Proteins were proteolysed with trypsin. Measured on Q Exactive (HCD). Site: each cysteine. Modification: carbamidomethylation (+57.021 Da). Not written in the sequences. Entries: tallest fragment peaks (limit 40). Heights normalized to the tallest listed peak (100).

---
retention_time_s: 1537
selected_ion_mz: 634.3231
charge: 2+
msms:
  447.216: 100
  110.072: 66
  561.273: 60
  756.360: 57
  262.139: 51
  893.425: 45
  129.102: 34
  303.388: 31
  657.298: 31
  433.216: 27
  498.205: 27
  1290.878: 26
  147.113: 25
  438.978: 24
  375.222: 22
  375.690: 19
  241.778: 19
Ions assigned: 147.113 is y(1) +K | 262.139 is y(2) +D | 375.222 is y(3) +I | 657.298 is b(6) | 756.360 is b(7) +V | 893.425 is b(8) +H | 447.216 is b(8)(2+) | 561.273 is b(10)(2+) +ID | 129.102 is y(1)-H2O | 110.072 is H immonium
Call: GGRQEEVHIDK, near certain
Share of listed intensity explained: 74%
Backbone bonds with an ion: 5 of 10
Neutral mass: 1266.632 Da